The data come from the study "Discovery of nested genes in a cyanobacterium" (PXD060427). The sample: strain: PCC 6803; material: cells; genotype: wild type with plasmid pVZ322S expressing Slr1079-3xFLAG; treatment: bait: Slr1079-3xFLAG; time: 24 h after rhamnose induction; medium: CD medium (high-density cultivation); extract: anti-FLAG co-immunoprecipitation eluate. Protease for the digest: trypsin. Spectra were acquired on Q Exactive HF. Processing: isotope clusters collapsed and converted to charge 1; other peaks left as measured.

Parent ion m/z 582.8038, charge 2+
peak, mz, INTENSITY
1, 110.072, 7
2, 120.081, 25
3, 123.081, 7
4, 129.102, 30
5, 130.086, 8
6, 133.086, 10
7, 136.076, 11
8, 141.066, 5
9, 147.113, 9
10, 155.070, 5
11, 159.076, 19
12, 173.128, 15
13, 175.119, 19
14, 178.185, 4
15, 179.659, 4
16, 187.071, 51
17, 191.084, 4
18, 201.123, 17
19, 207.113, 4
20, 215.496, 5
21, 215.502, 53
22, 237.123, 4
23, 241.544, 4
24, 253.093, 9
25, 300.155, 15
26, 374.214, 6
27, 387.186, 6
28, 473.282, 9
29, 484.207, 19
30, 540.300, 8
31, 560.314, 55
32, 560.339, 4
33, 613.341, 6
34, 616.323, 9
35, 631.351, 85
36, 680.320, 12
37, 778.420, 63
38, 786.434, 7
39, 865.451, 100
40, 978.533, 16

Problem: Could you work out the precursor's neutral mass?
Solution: The neutral mass is 1163.593 Da, from (m/z − 1.00728) × 2.

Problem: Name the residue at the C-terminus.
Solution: Arginine, i.e. R.

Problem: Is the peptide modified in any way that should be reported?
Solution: No reportable modification.

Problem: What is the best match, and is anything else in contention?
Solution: GELSFASVQAR, 99%

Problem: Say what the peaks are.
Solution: 120.081 (imm. F), 159.076 (a2), 173.128 (internal LS-CO), 175.119 (y1), 187.071 (b2), 201.123 (internal LS), 300.155 (b3), 374.214 (y3), 387.186 (b4), 473.282 (y4), 560.314 (y5), 613.341 (y6-H2O), 631.351 (y6), 778.420 (y7), 865.451 (y8), 978.533 (y9)

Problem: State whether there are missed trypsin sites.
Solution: Count: 0.